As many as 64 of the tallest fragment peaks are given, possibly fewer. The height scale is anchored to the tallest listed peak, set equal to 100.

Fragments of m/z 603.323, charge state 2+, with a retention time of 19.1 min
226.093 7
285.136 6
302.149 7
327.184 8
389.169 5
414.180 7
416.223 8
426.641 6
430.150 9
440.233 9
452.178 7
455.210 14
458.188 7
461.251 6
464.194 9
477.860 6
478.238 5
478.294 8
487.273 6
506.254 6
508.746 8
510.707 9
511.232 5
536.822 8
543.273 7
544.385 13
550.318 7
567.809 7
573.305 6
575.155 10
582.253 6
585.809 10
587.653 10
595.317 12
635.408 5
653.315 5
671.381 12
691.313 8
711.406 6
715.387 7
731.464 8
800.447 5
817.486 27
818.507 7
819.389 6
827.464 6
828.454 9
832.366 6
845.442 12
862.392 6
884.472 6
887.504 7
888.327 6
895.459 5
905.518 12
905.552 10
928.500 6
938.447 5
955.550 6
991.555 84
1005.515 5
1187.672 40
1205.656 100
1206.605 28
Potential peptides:
  DVSSSADGLKVK (strong, 90%)
PTMs: none | Matched intensity: 23% | Backbone bonds with an ion: 4 of 11 | Measured neutral mass: 1204.631 Da
Matched peaks:
544.385,y5
817.486,y8
991.555,y10
389.169,b4
832.366,b9
800.447,y8-NH3
887.504,y9-NH3
487.273,y10-H2O++
458.188,b5-H2O

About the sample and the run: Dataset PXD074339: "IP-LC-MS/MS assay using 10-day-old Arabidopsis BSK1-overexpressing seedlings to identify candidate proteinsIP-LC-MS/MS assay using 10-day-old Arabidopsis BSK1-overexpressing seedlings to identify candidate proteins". The analysed material came from Arabidopsis thaliana. The sample: material: seedlings; time: 10 days; extract: anti-GFP immunoprecipitation. The protein sample was treated with trypsin for digestion. MS/MS on timsTOF Pro, fragmentation by CID.